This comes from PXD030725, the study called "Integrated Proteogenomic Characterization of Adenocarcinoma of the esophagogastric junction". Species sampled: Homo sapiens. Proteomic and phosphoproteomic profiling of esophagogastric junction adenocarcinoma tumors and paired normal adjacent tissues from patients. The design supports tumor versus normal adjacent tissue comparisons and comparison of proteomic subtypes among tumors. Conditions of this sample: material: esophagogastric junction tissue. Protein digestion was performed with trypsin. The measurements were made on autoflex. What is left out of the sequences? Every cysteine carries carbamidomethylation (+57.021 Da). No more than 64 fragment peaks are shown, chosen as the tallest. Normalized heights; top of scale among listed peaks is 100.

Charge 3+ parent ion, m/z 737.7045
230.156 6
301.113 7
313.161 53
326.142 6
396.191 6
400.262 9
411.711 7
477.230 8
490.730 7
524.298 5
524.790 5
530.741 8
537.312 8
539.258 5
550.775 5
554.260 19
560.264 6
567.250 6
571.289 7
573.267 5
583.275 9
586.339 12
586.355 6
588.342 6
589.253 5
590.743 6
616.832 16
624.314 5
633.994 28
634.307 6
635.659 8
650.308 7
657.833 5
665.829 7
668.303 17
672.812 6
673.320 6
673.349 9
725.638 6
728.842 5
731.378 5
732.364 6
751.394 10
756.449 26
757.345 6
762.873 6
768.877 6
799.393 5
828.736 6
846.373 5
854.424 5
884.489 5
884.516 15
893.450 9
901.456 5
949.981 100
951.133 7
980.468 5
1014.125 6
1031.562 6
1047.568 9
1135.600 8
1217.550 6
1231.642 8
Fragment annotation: y6 = 756.449, y7 = 884.516, y4 = 586.339, b6-18 = 751.394, y8 = 1047.568, y11^2 = 673.349, y3 = 400.262, y10 = 1231.642, b9-17^2 = 530.741, b8^2 = 490.730, y8^2 = 524.298, b8 = 980.468, b9^2 = 539.258
Interpretation: WKPPM[Oxidation]ID[Dehydrated]NPSYQGIWKPR (confidence 25%); else W[Oxidation]KPPMID[Dehydrated]NPSYQGIWKPR (confidence 5%); else something else (confidence 70%)
These differ only in where the modification sits.
Precursor neutral mass: 2210.092 Da